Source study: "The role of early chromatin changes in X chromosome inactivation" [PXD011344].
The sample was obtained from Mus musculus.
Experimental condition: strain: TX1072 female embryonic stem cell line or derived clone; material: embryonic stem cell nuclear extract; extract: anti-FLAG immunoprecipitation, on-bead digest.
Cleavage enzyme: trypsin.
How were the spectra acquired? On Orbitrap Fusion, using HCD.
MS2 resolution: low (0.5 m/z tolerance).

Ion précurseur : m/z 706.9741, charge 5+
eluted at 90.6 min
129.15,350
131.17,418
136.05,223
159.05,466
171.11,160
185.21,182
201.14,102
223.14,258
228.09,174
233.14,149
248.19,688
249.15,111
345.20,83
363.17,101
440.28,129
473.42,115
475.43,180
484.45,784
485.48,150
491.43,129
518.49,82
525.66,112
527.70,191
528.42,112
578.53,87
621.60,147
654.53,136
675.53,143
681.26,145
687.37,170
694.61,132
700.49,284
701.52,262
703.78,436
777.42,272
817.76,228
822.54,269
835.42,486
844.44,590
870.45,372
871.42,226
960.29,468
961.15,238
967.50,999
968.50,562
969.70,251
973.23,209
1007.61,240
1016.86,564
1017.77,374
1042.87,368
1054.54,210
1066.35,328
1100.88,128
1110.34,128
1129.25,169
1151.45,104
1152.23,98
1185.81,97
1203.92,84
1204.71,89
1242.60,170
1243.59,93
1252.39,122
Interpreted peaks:
248.19,y2
363.17,y3
491.43,y4
870.45,y7
967.50,y8
484.45,y8^2+
1054.54,y9
578.53,y10^2+
1242.60,y11
1203.92,y21^2+
1252.39,y22^2+
835.42,y22^3+
159.05,b2
1129.25,b31^3+
129.15,y1-18
345.20,y3-18
228.09,b3-18
131.17,a2
703.78,p-18^5+
136.05,immonium Y
871.42,y7 isotope
968.50,y8 isotope
1243.59,y11 isotope
Possible identities: {"GTSYQSPHGIPIDLLDRLLIVSTSPYSEKDTK": "90%"}
Modifications: none
Matched intensity: 47%
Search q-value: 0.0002
Protein match: RuvB-like 2 (Ruvbl2, Q9WTM5)
Species: Mus musculus
Stretches of unproven order: G1-T2, S3-I10, I12-V21, Y26-E28